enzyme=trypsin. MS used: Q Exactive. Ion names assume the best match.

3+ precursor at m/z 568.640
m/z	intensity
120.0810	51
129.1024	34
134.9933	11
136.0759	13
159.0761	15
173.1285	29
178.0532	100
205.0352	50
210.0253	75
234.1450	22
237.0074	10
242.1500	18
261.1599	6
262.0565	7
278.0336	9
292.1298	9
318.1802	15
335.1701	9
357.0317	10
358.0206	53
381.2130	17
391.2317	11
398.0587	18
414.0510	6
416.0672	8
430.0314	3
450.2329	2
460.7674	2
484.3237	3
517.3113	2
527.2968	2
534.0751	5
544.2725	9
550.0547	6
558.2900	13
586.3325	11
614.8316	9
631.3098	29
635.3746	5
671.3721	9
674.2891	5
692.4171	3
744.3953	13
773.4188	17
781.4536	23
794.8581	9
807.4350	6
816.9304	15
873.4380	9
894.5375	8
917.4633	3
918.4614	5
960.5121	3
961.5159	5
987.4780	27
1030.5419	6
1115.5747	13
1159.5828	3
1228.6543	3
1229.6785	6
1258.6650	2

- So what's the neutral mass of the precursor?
  1702.898 Da; that is (m/z − 1.00728) times 3.

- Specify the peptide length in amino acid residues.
  A total of 15 residues.

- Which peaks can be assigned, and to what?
  120.0810 imm F
129.1024 y1-H2O
136.0759 imm Y
159.0761 b2
234.1450 y2
292.1298 int. SGF
318.1802 int. GFL
381.2130 y3
544.2725 y4
558.2900 y9 2+
614.8316 y10 2+
631.3098 y5
671.3721 y11 2+
744.3953 y6
773.4188 y13 2+
816.9304 y14 2+
873.4380 y7
960.5121 b9
987.4780 y8
1115.5747 y9
1228.6543 y10

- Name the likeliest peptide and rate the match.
  - ASGFLLKNELSYFSK, probability 0.99

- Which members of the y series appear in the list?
  y2, y3, y4, y5, y6, y7, y8, y9, y10, y11, y13 and y14.